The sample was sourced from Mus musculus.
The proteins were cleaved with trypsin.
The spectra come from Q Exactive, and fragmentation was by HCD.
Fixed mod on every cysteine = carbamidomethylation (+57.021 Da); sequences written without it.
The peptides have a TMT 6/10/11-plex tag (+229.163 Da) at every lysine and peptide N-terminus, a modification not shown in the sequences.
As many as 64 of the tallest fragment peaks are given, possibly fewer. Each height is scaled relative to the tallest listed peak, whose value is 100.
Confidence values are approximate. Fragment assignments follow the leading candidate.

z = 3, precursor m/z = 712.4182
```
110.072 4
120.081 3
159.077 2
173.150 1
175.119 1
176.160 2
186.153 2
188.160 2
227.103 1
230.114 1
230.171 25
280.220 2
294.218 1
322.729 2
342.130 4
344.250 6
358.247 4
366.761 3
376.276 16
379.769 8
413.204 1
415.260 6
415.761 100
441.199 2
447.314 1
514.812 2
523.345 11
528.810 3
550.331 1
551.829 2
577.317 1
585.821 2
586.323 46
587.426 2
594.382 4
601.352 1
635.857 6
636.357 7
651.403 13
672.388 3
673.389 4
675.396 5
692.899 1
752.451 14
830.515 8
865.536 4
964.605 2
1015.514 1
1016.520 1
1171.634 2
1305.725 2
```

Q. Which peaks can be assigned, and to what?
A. 376.276 = y1 +K; 523.345 = y2 +F; 594.382 = y3 +A; 651.403 = y4 +G; 752.451 = y5 +T; 865.536 = y6 +I; 964.605 = y7 +V; 1305.725 = y10 +PED; 587.426 = b1 +K; 294.218 = b1^2; 322.729 = b2^2 +G; 358.247 = b3^2 +A; 830.515 = b4 +D; 415.761 = b4^2; 528.810 = b6^2 +PE; 1171.634 = b7 +D; 586.323 = b7^2; 635.857 = b8^2 +V; 577.317 = b7-H2O^2; 159.077 = internal TG; 227.103 = internal PE; 230.114 = internal TGA; 342.130 = internal DPE; 441.199 = internal PEDV; 120.081 = F immonium; 230.171 = cleaved tag; 636.357 = b8^2+i

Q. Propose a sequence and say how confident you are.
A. KGADPEDVITGAFK
Chance of being right: 0.99

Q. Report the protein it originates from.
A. Myosin regulatory light chain 11 (Myl11, P97457), residues 92 to 105 (shared; other genes: 1).

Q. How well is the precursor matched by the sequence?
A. Error +4.0 ppm vs. calculated m/z 712.4154.

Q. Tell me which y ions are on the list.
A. y1, y2, y3, y4, y5, y6, y7 and y10.

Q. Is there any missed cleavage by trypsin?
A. Count: 1. Location: after K1.